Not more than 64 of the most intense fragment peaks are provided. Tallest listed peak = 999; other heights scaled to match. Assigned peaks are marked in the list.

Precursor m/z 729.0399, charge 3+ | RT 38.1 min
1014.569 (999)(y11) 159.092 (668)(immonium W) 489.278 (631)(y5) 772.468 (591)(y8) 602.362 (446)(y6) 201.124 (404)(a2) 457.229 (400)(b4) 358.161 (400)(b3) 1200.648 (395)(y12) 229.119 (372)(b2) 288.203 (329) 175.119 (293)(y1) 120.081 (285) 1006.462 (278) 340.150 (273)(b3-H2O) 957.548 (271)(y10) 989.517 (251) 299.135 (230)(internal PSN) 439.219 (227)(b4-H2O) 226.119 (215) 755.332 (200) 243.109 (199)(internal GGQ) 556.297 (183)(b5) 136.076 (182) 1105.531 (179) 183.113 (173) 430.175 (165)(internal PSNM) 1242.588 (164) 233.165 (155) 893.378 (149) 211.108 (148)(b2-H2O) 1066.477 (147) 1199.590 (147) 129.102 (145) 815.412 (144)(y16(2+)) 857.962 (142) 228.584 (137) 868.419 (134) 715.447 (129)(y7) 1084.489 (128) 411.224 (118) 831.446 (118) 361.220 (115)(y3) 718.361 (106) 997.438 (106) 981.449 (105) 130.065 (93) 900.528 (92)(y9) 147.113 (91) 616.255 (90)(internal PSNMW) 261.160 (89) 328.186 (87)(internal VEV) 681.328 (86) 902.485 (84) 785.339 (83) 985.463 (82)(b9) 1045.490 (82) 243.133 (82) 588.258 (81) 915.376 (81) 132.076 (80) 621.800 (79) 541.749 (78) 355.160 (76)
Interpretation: EVEVVPSNMWGGQGLLGASVR
Confidence: 99%
Theoretical neutral mass: 2184.0997 Da
Precursor mass error: -0.9 ppm
Intensity explained: 60%
Backbone bonds with an ion: 14 of 20
From protein: Golgi reassembly-stacking protein 1 (GORASP1, Q9BQQ3)
Neutral mass: 2184.098 Da
Stretches of unproven order: E1-V2, P6-M9, G17-A18, S19-V20

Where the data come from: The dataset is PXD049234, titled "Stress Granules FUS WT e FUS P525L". The biological material was derived from Homo sapiens. The study characterises the protein content of stress granules in a neural human cell model carrying wild-type FUS or the ALS-linked FUS P525L mutant. Stress granules induced by arsenite were immunoprecipitated through GFP-tagged G3BP1, with beads-only controls, in triplicate. The proteins were cleaved with trypsin. Acquisition: HCD on Orbitrap Exploris 480.